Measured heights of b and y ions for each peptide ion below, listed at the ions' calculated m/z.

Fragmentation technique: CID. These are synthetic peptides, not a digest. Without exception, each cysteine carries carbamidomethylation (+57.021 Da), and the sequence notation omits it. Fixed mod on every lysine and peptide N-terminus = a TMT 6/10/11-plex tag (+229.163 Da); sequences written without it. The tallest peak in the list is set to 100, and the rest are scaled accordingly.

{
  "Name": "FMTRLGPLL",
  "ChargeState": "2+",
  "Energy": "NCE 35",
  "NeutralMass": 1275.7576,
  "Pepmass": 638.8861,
  "mass": [245.186, 342.239, 377.239, 383.218, 399.260, 439.760, 450.770, 468.270, 508.279, 512.344, 516.797, 573.339, 609.327, 769.493, 878.512, 900.534, 935.533, 1032.586],
  "RelativeIntensity": [2.0, 3.0, 2.0, 2.0, 2.0, 2.0, 1.0, 2.0, 9.0, 2.0, 10.0, 100.0, 2.0, 2.0, 2.0, 2.0, 59.0, 3.0],
  "annotation": ["y2", "y3", "b1", "b4^2", "y4", "b5^2", "y8^2", "b6^2", "b2", "y5", "b7^2", "b8^2", "b3", "y7", "b5", "y8", "b6", "b7"]
}

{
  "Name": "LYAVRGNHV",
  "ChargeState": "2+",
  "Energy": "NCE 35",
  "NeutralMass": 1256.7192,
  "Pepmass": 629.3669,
  "mass": [255.145, 291.659, 343.254, 416.766, 426.210, 502.298, 506.318, 570.827, 577.355, 582.311, 676.423, 681.379, 752.416, 832.524, 889.546, 915.480, 1003.589],
  "RelativeIntensity": [7.3, 2.4, 36.6, 9.8, 7.3, 17.1, 21.9, 100.0, 19.5, 9.8, 21.9, 9.8, 24.4, 14.6, 4.9, 75.6, 12.2],
  "annotation": ["y2", "y5^2", "b1", "b5^2", "y4", "b7^2", "b2", "b8^2", "b3", "y5", "b4", "y6", "y7", "b5", "b6", "y8", "b7"]
}

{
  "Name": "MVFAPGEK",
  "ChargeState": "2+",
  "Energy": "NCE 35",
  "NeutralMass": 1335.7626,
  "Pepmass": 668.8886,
  "mass": [330.200, 361.211, 376.276, 460.279, 505.318, 562.340, 607.348, 659.393, 678.385, 730.430, 775.437, 832.459, 877.498, 961.501, 976.567],
  "RelativeIntensity": [1.5, 40.1, 21.2, 47.4, 4.4, 7.3, 73.0, 100.0, 48.9, 40.9, 2.2, 2.2, 56.2, 14.6, 32.1],
  "annotation": ["y4^2", "b1", "y1", "b2", "y2", "y3", "b3", "y4", "b4", "y5", "b5", "b6", "y6", "b7", "y7"]
}

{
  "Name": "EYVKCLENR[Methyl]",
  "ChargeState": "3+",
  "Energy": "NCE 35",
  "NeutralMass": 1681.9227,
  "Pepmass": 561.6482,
  "mass": [189.135, 303.178, 359.213, 432.220, 489.805, 522.276, 531.800, 545.304, 569.820, 581.334, 621.345, 626.362, 662.866, 690.883, 705.335, 747.905],
  "RelativeIntensity": [7.0, 23.0, 13.0, 4.0, 24.0, 10.0, 31.0, 8.0, 14.0, 7.0, 8.0, 28.0, 20.0, 100.0, 6.0, 33.0],
  "annotation": ["y1", "y2", "b1", "y3", "b4^2", "b2", "y6^2", "y4", "b5^2", "y7^2", "b3", "b6^2", "y8^2", "b7^2", "y5", "b8^2"]
}